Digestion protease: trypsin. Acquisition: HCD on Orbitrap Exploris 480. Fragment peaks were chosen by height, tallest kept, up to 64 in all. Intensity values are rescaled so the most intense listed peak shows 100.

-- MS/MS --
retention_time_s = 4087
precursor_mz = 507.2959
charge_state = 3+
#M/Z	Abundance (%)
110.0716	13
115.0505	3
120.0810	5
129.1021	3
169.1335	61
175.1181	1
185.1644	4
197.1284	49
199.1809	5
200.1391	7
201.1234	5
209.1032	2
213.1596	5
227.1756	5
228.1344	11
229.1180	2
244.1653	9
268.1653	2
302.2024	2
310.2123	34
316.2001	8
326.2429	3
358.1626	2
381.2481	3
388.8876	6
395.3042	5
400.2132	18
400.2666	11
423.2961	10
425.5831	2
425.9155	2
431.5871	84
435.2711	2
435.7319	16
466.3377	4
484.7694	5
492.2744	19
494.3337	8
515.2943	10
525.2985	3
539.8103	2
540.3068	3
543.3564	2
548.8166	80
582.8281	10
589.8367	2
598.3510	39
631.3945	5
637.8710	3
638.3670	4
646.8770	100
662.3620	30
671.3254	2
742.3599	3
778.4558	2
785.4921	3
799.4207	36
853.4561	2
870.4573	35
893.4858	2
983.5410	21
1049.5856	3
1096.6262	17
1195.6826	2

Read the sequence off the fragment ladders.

Taking the precursor at m/z 507.2959 with its charge of 3+, we get a neutral mass of 1518.866 Da.

y series read C-terminus first; origin at water plus a proton (19.018):
y2 244.1653: +225.1475 = perhaps K + P (order unknown)
y3 400.2666: +156.1013 = R
y4 515.2943: +115.0277 = D
y5 662.3620: +147.0677 = F
y6 799.4207: +137.0587 = H
y7 870.4573: +71.0366 = A
y8 983.5410: +113.0837 = L/I
y9 1096.6262: +113.0852 = L/I
Taking the last y ion from MH+ leaves 423.25 = a gap, not read here

Starting from a proton (1.007), the b series reads from the N-terminus:
b? 115.0505: +114.0432 = maybe N, or G + G
b? 228.1344: +113.0839 = L/I

Joining the ladders at b 228.1344 and y 1096.6262: 196.12 = perhaps P + V (order unknown)

The steps fix [114.0432]L[196.12]LLAHFDR[225.1475], where a mass stands for residues that they leave open. Read L as L or I.

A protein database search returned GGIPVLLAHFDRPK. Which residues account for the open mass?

114.0432 Da is GG, whose residues add up to 114.043.
196.12 Da is PV, whose residues add up to 196.121.
225.1475 Da is PK, whose residues add up to 225.148.
Whole peptide: calculated 1518.867 Da, measured 1518.866.

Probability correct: 99%
Ion assignments:
  646.8770 y11++
  431.5871 y11+++
  548.8166 y9++
  169.1335 internal PV-CO
  197.1284 internal PV
  598.3510 y10++
  799.4207 y6
  870.4573 y7
  310.2123 internal IPV
  662.3620 y5
  983.5410 y8
  492.2744 y8++
  400.2132 y6++
  1096.6262 y9
  435.7319 y7++
  110.0716 Imm-H
  228.1344 b3
  400.2666 y3
  423.2961 internal IPVL
  515.2943 y4
  244.1653 y2
  494.3337 internal PVLLA
  200.1391 a3
  227.1756 internal LL
  199.1809 internal LL-CO
  631.3945 internal PVLLAH
  213.1596 internal VL
  120.0810 Imm-F
  638.3670 y11-NH3++
  185.1644 internal VL-CO
  129.1021 y1-H2O
  637.8710 y11-H2O++
  115.0505 b2
  326.2429 internal VLL
  540.3068 y9-NH3++
  539.8103 y9-H2O++
  209.1032 internal AH
  435.2711 internal LLAH
  589.8367 y10-NH3++
  268.1653 internal GIP